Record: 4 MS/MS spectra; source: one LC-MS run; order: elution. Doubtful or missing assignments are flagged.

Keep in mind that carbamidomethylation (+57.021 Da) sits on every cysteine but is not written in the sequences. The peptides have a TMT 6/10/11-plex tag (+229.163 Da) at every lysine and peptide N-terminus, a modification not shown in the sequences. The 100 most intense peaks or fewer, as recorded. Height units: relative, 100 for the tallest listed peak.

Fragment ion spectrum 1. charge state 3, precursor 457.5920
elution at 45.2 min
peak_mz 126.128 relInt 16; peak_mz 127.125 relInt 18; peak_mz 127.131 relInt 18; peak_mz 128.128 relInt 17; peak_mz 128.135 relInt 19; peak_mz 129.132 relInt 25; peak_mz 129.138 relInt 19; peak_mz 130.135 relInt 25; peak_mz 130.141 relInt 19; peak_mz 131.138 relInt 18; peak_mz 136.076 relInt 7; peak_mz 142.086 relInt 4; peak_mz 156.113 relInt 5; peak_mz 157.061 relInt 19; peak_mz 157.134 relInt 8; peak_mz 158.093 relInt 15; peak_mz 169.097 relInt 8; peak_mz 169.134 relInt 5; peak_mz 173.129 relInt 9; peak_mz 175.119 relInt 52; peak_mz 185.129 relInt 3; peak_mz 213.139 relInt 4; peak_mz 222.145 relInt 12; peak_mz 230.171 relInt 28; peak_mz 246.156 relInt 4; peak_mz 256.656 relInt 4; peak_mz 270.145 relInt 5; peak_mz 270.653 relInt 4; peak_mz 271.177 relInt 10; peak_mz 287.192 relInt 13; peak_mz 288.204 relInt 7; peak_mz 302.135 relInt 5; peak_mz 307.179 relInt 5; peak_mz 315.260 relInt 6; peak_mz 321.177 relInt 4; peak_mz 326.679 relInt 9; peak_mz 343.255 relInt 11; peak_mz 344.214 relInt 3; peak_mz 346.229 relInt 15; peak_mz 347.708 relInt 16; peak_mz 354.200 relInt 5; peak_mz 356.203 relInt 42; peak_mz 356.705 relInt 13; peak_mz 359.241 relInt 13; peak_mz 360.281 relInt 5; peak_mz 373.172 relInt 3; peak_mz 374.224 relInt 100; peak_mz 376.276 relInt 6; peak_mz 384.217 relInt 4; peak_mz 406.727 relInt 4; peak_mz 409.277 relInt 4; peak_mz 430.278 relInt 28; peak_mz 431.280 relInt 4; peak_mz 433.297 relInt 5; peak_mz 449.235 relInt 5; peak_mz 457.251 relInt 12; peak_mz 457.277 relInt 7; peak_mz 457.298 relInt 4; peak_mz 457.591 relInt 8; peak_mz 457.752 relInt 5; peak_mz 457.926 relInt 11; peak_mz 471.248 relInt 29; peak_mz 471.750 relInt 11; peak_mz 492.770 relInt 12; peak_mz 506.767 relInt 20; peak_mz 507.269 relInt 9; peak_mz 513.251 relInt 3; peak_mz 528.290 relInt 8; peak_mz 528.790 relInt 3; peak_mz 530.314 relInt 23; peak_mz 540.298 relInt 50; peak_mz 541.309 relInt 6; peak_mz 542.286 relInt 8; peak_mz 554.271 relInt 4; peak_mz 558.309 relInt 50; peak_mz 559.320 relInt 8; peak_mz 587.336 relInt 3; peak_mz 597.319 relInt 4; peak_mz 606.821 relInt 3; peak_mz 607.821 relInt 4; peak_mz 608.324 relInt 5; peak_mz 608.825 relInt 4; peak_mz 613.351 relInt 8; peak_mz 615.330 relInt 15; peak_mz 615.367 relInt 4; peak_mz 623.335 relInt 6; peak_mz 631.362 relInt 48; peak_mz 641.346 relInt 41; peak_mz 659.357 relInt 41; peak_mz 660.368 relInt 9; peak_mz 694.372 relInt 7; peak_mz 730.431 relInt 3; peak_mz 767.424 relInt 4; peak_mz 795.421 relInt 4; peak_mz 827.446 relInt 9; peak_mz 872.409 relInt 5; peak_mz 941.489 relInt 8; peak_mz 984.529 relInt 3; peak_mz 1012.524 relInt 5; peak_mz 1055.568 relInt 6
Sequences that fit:
* LRD(-h2o)DTEAAIR - 70%
* LRDD(-h2o)TEAAIR - 15%
Same sequence; the site is what is uncertain.
Protein's organism: Mus musculus
Fragment assignments under the best match:
175.119  y1+
356.203  b4++
471.248  b6++
430.278  y4+
230.171  cleaved tag
130.135  tag reporter
129.132  tag reporter
506.767  b7++
129.138  tag reporter
128.135  tag reporter
130.141  tag reporter
131.138  tag reporter
127.131  tag reporter
127.125  tag reporter
128.128  tag reporter
126.128  tag reporter
158.093  y1-NH3+
359.241  y3+
356.705  b4++ isotope
471.750  b6++ isotope
343.255  b1+
457.926  precursor+++ isotope
271.177  y2-NH3+
507.269  b7++ isotope
660.368  y6+
941.489  b6+
457.591  precursor+++
559.320  y5+
542.286  b8++
694.372  b4-NH3+
288.204  y2+
315.260  a1+
541.309  y5-H2O+
872.409  y8+
1012.524  b7+
302.135  internal TEA
795.421  b5-NH3+
431.280  y4+ isotope
406.727  b5++
373.172  internal TEAA
984.529  a7+

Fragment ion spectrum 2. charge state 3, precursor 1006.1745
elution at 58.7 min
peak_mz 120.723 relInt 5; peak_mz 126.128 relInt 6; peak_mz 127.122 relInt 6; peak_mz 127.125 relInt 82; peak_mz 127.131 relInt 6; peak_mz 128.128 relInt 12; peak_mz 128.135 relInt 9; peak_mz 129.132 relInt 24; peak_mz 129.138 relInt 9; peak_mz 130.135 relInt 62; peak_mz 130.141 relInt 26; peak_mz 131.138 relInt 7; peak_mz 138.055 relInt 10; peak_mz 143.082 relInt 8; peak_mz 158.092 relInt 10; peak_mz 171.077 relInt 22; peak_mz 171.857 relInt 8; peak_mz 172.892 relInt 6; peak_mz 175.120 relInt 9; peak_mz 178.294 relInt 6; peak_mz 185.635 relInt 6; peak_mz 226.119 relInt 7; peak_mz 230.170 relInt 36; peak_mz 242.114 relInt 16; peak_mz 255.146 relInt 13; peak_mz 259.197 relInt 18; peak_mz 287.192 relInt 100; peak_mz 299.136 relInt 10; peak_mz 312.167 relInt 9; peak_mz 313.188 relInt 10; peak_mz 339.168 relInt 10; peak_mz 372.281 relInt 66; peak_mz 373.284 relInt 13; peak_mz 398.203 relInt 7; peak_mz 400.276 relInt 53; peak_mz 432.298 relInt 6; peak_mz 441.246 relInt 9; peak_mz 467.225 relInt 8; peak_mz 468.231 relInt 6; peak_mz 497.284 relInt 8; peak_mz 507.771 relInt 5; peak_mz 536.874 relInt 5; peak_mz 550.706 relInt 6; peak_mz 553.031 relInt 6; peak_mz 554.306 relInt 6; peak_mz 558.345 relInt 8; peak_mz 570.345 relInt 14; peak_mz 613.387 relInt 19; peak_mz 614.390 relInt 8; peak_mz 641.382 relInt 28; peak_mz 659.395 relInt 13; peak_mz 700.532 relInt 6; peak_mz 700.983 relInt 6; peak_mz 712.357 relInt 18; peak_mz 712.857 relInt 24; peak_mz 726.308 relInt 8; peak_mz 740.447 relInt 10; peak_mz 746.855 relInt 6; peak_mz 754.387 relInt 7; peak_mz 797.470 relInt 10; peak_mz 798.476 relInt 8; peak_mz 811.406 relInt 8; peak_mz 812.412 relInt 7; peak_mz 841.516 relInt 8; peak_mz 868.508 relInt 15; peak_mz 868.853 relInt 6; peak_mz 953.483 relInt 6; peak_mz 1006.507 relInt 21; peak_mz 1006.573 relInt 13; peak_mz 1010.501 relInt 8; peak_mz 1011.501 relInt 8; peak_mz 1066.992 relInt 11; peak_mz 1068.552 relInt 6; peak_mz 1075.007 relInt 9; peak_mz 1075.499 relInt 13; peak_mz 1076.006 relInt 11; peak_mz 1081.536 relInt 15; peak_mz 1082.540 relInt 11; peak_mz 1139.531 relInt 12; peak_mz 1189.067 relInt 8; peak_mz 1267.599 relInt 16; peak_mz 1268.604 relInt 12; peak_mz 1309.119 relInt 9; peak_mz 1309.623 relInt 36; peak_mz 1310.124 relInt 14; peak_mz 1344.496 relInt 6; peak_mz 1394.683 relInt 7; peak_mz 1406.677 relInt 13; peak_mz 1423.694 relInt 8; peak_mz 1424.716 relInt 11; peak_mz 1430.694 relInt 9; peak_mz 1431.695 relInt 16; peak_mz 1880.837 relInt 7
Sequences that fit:
* GIP(ox)GAVGAP(ox)GPAGASGDRGEAGAAGP(ox)SGPAGPR - 70%
* something else - 30%
Fragment assignments:
287.192  b1+
127.125  tag reporter
372.281  a2+
130.135  tag reporter
400.276  b2+
230.170  cleaved tag
641.382  b5+
130.141  tag reporter
129.132  tag reporter
712.857  y16++ isotope
171.077  internal P(ox)G
613.387  a5+
259.197  a1+
712.357  y16++
1267.599  y15+
242.114  internal P(ox)GA
1081.536  y13+
868.508  b8+
570.345  b4+
255.146  y2-NH3+
373.284  a2+ isotope
1406.677  y16-NH3+
1268.604  y15+ isotope
128.128  tag reporter
1082.540  y13+ isotope
797.470  b7+
158.092  y1-NH3+
339.168  internal AP(ox)GP
299.136  internal GAP(ox)G
740.447  b6+
175.120  y1+
128.135  tag reporter
1075.007  y25++
312.167  y3-NH3+
129.138  tag reporter
497.284  y5+
798.476  b7+ isotope
1010.501  y12+
1423.694  y16+
614.390  a5+ isotope
143.082  internal AA
811.406  y9+
467.225  internal P(ox)GPAGA
1011.501  y12+ isotope
131.138  tag reporter
226.119  internal GPA
398.203  internal P(ox)GAVG
754.387  y8+
812.412  y9+ isotope
127.122  tag reporter
554.306  y6+
127.131  tag reporter
953.483  y11+
126.128  tag reporter

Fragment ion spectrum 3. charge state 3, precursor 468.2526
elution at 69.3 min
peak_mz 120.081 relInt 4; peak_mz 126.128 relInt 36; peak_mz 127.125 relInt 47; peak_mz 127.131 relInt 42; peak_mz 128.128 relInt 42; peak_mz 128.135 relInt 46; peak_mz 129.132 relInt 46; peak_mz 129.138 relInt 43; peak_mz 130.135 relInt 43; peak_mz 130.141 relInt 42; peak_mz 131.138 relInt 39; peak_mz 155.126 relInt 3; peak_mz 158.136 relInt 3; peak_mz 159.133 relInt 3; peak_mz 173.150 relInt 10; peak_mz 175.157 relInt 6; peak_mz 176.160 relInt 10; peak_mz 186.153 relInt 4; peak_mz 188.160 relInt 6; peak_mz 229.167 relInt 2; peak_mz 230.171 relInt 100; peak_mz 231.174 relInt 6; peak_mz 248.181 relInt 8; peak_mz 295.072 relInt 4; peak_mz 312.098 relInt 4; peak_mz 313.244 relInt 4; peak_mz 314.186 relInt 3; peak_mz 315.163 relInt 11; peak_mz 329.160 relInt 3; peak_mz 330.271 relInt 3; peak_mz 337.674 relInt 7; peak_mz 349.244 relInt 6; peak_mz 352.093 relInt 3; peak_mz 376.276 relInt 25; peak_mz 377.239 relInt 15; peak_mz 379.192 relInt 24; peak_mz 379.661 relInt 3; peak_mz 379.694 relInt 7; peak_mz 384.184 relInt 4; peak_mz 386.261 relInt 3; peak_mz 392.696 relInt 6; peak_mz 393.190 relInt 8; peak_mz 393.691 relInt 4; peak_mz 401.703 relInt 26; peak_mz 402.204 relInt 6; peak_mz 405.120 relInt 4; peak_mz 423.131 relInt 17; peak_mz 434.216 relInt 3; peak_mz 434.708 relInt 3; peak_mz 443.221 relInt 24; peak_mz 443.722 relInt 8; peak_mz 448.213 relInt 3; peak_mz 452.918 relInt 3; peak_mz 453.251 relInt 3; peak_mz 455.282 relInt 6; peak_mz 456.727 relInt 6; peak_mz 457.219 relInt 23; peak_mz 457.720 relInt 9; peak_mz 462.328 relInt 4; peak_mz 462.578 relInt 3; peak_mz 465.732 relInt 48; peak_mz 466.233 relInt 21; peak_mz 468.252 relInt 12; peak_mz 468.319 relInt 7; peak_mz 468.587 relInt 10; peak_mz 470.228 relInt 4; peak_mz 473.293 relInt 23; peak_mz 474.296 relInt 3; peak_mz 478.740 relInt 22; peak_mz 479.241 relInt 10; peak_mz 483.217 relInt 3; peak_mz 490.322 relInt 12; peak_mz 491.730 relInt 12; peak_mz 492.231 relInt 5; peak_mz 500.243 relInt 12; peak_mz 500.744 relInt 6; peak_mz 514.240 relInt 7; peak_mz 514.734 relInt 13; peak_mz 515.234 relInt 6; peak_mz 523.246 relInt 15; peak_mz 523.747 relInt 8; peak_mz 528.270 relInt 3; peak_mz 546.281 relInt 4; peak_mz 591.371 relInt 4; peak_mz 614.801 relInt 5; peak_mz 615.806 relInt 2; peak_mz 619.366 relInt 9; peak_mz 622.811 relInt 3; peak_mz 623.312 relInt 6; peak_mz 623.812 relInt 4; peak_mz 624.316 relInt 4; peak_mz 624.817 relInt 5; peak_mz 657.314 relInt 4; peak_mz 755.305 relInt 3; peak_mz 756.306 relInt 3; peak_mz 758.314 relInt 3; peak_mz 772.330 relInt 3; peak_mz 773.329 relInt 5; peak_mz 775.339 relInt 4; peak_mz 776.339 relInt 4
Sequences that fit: no reliable match

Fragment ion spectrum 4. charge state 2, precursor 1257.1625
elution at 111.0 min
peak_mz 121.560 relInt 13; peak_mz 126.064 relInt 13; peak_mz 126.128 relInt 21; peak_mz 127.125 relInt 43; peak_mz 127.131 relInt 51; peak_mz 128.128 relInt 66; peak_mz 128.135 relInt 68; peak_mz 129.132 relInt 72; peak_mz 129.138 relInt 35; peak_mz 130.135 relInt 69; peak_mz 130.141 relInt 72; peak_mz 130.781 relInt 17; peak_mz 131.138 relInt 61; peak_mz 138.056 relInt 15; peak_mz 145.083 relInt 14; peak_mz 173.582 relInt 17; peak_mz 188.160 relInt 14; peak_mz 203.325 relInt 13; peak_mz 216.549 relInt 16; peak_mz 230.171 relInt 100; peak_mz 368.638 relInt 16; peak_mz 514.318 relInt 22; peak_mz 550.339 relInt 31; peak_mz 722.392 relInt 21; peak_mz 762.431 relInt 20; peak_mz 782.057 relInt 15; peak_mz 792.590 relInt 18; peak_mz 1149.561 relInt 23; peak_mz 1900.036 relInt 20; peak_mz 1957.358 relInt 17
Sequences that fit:
* IGNFTIQNVFPQSDGDSSK picked at isotope +1 - 90%
Backbone bonds with an ion: 5 of 18
Protein's organism: Mus musculus
Order not fixed by the main ion series: I1-N3, F4-T5, I6-F10, P11-D14, G15-D16, S17-K19
Fragment assignments:
230.171  cleaved tag
129.132  tag reporter
130.141  tag reporter
130.135  tag reporter
128.135  tag reporter
128.128  tag reporter
131.138  tag reporter
127.131  tag reporter
127.125  tag reporter
129.138  tag reporter
550.339  y3+
1149.561  y9+
514.318  b3+
722.392  y5+
126.128  tag reporter
762.431  b5+

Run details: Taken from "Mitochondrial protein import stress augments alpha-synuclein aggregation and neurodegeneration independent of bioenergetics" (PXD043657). The analysed material came from Mus musculus. Sample conditions: material: spinal cord, Triton X-100 insoluble fraction; extract: 0.5% Triton X-100 insoluble fraction. The protease used was trypsin. Source instrument: Orbitrap Fusion Lumos.